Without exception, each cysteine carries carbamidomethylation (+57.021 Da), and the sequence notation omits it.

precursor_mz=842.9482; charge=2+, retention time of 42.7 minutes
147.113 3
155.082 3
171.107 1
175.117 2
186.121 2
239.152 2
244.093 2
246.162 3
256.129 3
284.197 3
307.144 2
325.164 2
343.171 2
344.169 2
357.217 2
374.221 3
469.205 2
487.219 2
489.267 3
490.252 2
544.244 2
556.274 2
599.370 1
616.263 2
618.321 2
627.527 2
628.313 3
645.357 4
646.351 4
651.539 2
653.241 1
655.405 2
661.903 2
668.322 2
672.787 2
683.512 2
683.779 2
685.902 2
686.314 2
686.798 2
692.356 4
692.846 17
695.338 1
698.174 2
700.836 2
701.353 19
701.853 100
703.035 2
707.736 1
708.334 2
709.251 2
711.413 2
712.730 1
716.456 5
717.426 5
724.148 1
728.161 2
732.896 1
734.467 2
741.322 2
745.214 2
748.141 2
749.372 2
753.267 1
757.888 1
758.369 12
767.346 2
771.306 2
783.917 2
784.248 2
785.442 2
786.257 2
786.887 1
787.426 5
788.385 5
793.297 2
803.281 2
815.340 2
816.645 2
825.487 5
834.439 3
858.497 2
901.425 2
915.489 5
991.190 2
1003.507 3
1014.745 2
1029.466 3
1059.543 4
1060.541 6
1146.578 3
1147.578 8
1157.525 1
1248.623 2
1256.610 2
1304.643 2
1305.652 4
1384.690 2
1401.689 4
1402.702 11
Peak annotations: y16++ = 701.353, y8 = 787.426, y10 = 915.489, y12 = 1059.543, y6 = 645.357, y16 = 1401.689, y13 = 1146.578, y4 = 489.267, PGT internal = 256.129, precursor-NH3++ = 834.439, b3 = 284.197, y1 = 147.113, y15 = 1304.643, y3-NH3 = 357.217, y17++ = 757.888
Proposed peptides:
1) LGLPGTSGSGAAAGVDQVK - near certain, 99%
Mods: none | Chemical formula: C71H121N21O26 | Theoretical neutral mass: 1683.8792 Da | Mass error: +1.6 ppm | Intensity explained: 17% | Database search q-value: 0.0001 | Protein: RNA binding protein, putative (TGME49_203540, S8GNG2) | Organism: Toxoplasma gondii

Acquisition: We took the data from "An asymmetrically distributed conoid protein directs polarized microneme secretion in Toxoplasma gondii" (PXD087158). The sample was taken from Toxoplasma gondii ME49. Experimental condition: extract: streptavidin enrichment of biotinylated proteins, in-gel tryptic digest. Enzymatic digestion was performed using trypsin.